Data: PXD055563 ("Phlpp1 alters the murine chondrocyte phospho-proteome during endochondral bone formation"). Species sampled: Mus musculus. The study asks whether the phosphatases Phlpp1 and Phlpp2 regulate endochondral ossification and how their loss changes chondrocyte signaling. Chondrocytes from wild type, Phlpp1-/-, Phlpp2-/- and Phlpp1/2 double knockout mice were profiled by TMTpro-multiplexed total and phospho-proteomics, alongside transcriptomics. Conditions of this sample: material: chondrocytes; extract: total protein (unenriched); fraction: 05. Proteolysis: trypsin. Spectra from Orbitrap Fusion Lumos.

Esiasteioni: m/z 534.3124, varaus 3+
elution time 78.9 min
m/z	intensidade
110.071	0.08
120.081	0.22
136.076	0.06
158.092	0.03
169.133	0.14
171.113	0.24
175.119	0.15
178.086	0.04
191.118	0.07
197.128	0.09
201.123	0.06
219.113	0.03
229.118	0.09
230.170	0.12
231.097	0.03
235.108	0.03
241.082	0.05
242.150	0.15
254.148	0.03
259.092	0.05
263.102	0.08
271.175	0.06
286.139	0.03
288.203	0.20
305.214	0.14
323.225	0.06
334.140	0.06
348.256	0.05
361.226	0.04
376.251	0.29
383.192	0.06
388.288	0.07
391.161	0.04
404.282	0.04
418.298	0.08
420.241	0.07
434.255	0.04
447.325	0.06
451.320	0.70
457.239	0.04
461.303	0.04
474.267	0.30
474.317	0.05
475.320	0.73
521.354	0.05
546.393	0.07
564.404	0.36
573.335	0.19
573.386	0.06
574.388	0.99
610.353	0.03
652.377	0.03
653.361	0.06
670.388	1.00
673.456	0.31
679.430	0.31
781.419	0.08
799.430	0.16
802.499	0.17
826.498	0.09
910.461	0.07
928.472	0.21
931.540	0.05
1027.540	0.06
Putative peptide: [+304.2071]-AVVVEEPVGELR, near certain
Modified residues: a TMTpro tag on the N-terminus | Precursor mass error: -0.2 ppm | Share of listed intensity explained: 65% | Backbone bonds with an ion: 10 of 11 | Observed mass: 1599.915 Da | Order not shown by the fragments: G9-E10
Assigned peaks: {"y1-17": 158.092, "internal PV-28": 169.133, "y1": 175.119, "internal PV": 197.128, "internal VE-28": 201.123, "internal VE": 229.118, "internal EE-28": 231.097, "internal EE-18": 241.082, "internal PVG": 254.148, "internal EE": 259.092, "y2-17": 271.175, "internal VGE": 286.139, "y2": 288.203, "cleaved tag": 305.214, "a1": 348.256, "b1": 376.251, "internal EPVG": 383.192, "a2": 447.325, "y4-17": 457.239, "y4": 474.267, "b2": 475.320, "a3": 546.393, "y5": 573.335, "b3": 574.388, "y6-18": 652.377, "y6-17": 653.361, "y6": 670.388, "b4": 673.456, "y7-18": 781.419, "y7": 799.430, "b5": 802.499, "y8-18": 910.461, "y8": 928.472, "b6": 931.540, "y9": 1027.540}